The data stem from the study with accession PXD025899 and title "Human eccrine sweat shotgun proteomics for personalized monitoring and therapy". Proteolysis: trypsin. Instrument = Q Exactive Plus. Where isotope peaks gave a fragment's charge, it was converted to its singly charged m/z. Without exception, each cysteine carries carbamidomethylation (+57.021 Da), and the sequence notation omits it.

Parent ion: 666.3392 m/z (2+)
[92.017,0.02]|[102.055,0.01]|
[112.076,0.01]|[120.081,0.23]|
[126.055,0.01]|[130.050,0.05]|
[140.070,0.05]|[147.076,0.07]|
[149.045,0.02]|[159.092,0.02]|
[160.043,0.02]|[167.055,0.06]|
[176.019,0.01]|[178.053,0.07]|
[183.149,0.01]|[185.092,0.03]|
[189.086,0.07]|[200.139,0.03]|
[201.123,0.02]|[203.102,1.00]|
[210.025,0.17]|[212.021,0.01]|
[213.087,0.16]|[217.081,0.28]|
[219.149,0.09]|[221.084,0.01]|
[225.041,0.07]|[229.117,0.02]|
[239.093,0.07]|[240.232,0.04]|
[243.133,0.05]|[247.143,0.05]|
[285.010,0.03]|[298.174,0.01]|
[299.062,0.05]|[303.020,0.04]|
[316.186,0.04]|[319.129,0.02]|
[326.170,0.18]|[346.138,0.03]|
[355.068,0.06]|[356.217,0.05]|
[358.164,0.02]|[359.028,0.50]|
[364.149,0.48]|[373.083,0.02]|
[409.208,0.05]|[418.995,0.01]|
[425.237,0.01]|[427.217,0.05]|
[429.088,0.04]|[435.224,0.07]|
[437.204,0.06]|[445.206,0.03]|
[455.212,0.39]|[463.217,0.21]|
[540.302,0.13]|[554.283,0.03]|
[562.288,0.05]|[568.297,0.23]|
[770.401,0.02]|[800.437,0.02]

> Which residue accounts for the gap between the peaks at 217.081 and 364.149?
Taking the difference yields 147.068, in agreement with phenylalanine (F), residue mass 147.068.

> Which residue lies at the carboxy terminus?
S = serine.

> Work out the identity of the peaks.
203.102 y(2) +PS | 316.186 y(3) +L | 217.081 b(2) +SE | 364.149 b(3) +F | 463.217 b(4) +V | 562.288 b(5) +V | 185.092 y(2)-H2O | 298.174 y(3)-H2O | 427.217 y(4)-H2O | 540.302 y(5)-H2O | 346.138 b(3)-H2O | 445.206 b(4)-H2O | 189.086 a(2) | 435.224 a(4) | 201.123 int DL-CO | 213.087 int PD | 219.149 int FV-CO | 229.117 int DL | 243.133 int LE | 247.143 int FV | 326.170 int PDL | 356.217 int LEL | 425.237 int VPDL | 455.212 int PDLE | 568.297 int PDLEL | 102.055 imm(E) | 120.081 imm(F)

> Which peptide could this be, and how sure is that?
SEFVVPDLELPS
P(correct): 99%